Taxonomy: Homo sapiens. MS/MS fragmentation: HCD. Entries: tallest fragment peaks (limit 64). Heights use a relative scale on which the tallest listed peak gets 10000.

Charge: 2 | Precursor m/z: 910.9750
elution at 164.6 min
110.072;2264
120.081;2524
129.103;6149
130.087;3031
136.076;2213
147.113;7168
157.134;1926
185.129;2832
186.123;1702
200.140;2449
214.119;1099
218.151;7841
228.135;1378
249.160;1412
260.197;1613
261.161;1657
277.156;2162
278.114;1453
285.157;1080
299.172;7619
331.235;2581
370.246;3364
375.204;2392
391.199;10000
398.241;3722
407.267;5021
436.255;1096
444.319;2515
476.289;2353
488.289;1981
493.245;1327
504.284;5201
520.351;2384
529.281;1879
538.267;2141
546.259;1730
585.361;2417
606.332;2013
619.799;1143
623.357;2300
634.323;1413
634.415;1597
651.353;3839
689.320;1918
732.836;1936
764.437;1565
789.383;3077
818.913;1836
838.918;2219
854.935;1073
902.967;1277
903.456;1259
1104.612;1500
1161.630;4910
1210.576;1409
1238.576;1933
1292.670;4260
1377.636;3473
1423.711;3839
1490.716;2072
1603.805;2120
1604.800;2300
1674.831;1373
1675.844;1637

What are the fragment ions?
147.113 y1; 218.151 y2; 331.235 y3; 444.319 y4; 504.284 y8^2+; 1104.612 y9; 1161.630 y10; 1292.670 y11; 1423.711 y12; 818.913 y14^2+; 185.129 b2; 299.172 b3; 398.241 b4; 529.281 b5; 1377.636 b12; 689.320 b12^2+; 1490.716 b13; 1603.805 b14; 1674.831 b15; 129.103 y1-H2O; 130.087 y1-NH3; 200.140 y2-H2O; 157.134 a2; 370.246 a4; 186.123 int. NV-CO; 214.119 int. NV; 285.157 int. ANV; 136.076 imm(Y); 1604.800 b14 13C; 1675.844 b15 13C

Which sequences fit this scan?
{"LANVMMGPYRQ(+0.98)DLLAK": 0.99}

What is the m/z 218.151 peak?
What appears at m/z 218.151 is y2, namely the last 2 residues (AK), charge 1+.

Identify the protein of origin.
Vinculin (VCL, P18206), residues 529 to 544.

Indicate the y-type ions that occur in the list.
y1, y2, y3, y4, y8, y9, y10, y11, y12 and y14.